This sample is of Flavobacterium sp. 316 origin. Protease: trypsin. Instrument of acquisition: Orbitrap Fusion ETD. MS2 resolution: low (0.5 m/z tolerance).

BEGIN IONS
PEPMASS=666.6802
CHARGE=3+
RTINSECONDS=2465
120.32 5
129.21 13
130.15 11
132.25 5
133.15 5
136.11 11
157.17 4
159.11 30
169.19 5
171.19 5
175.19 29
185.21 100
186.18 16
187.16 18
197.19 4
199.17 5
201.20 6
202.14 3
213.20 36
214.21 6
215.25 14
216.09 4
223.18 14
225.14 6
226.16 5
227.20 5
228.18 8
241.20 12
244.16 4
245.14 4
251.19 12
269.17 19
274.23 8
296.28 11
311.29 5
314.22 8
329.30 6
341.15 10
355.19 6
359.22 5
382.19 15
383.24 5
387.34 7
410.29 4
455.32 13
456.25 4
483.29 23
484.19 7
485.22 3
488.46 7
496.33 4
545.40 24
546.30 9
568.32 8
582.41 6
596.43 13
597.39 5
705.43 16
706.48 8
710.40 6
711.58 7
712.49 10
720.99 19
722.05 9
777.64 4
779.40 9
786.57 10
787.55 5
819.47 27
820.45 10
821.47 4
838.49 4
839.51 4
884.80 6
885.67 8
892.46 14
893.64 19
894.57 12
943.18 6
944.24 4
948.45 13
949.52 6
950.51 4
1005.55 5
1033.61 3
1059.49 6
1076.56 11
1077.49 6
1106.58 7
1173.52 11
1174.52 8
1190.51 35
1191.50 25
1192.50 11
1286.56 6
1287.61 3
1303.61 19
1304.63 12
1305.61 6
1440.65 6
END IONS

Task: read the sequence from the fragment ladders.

Converting the precursor at m/z 666.6802 (3+) to neutral mass gives 1997.019 Da.

y ladder from the C-terminus, baseline water + proton = 19.018:
y1 175.19: +156.17 = R
y2 274.23: +99.04 = V
y3 387.34: +113.11 = L/I
y4 488.46: +101.12 = T
y5 545.40: +56.94 = G
y6 705.43: +160.03 = C(+57.02)
y7 819.47: +114.04 = N
y8 948.45: +128.98 = E
y9 1076.56: +128.11 = K/Q
y10 1190.51: +113.95 = N
y11 1303.61: +113.10 = L/I
y12 1440.65: +137.04 = H
Remaining mass between the last y ion and MH+: 557.38 = unidentified residues

b series, read from the N-terminus, starting from a proton (1.007):
b2 213.20: +212.19 = possibly D + P, or L/I + V (order not shown)
b3 314.22: +101.02 = T

Across the two ladders, b 314.22 to the complement of y 1440.65: 244.16 = possibly D + E, or F + P, or L/I + M, or M(+15.99) + P (order not shown)

Sequence with mass gaps: [gap 212.19]T[gap 244.16]HLN(K/Q)ENC[+57.0215]GTLVR. Each L may be isoleucine.

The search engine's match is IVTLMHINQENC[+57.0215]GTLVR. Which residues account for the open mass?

IV weighs 212.152, for the gap of 212.19.
LM weighs 244.125, for the gap of 244.16.
Whole peptide: calculated 1997.019 Da, measured 1997.019.

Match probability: 99%
Peak annotations: y1 175.19 | y2 274.23 | y3 387.34 | y4 488.46 | y5 545.40 | y6 705.43 | y7 819.47 | y8 948.45 | y9 1076.56 | y10 1190.51 | y11 1303.61 | y12 1440.65 | y12 2+ 720.99 | y13 2+ 786.57 | y15 2+ 893.64 | y16 2+ 943.18 | b2 213.20 | b3 314.22 | y1-H2O 157.17 | y9-NH3 1059.49 | b3-H2O 296.28 | b9-NH3 1033.61 | a2 185.21 | y5 isotope 546.30 | y6 isotope 706.48 | y7 isotope 820.45 | y8 isotope 949.52 | y9 isotope 1077.49 | y10 isotope 1191.50 | y11 isotope 1304.63